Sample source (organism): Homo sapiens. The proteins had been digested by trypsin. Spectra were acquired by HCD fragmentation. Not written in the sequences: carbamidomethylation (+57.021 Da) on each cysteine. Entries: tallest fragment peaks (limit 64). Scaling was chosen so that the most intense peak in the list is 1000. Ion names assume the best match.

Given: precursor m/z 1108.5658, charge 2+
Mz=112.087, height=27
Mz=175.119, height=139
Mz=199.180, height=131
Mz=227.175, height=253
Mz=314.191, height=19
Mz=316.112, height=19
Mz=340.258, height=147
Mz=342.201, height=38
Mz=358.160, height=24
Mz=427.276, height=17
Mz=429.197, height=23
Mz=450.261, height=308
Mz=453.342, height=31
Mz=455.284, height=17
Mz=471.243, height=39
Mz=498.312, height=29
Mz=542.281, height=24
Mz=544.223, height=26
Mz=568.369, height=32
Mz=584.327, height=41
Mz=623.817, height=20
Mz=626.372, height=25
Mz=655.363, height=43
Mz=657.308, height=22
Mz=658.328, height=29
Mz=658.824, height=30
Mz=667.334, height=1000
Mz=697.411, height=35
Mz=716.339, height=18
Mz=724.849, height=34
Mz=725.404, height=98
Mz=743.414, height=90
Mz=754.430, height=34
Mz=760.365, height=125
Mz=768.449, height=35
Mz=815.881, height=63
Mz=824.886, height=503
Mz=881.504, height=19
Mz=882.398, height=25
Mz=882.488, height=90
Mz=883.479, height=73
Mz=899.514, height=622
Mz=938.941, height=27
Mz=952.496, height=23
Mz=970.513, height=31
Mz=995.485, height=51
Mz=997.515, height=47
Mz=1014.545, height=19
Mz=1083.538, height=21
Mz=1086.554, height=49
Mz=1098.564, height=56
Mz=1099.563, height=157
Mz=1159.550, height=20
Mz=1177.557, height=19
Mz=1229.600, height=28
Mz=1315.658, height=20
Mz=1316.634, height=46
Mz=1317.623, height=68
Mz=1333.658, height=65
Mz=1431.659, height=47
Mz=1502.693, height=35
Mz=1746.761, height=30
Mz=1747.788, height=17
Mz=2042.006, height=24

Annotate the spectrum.
- y1, 175.12
- y8, 899.51
- y9, 1014.55
- y11++, 623.82
- y12, 1333.66
- y12++, 667.33
- y13++, 724.85
- y14++, 760.37
- y15++, 824.89
- y16++, 882.40
- y17++, 938.94
- y18++, 995.49
- b2, 227.18
- b3, 340.26
- b4, 453.34
- b5, 568.37
- b6, 697.41
- b7, 768.45
- b8, 883.48
- b9, 970.51
- b12, 1317.62
- b19, 2042.01
- y2-NH3, 314.19
- y3-NH3, 427.28
- y4-NH3, 498.31
- y5-NH3, 626.37
- y6-NH3, 754.43
- y8-NH3, 882.49
- y9-NH3, 997.52
- y10-NH3, 1098.56
- y11-NH3, 1229.60
- y12-H2O, 1315.66
- y12-NH3, 1316.63
- y12-H2O++, 658.33
- y12-NH3++, 658.82
- y13-NH3, 1431.66
- y13-NH3++, 716.34
- y14-NH3, 1502.69
- y15-H2O++, 815.88
- y16-NH3, 1746.76
- b9-H2O, 952.50
- b10-H2O, 1083.54
- a2, 199.18
- parent-H2O++, 1099.56
- internal-DEA, 316.11
- internal-ILD, 342.20
- internal-LDE, 358.16
- internal-LDEA, 429.20
- internal-IILD, 455.28
- internal-ILDE, 471.24
- immonium R-NH3, 112.09

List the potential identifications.
IIILDEADSMTDGAQQALRR [0.99]

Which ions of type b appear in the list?
b2, b3, b4, b5, b6, b7, b8, b9, b12 and b19.

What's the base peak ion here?
That's y12++ at m/z 667.334, in other words the last 12 residues (SMTDGAQQALRR), charge 2+.

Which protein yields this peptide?
Replication factor C subunit 2 (RFC2, P35250), residues 137 to 156.

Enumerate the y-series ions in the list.
y1, y8, y9, y11, y12, y13, y14, y15, y16, y17 and y18.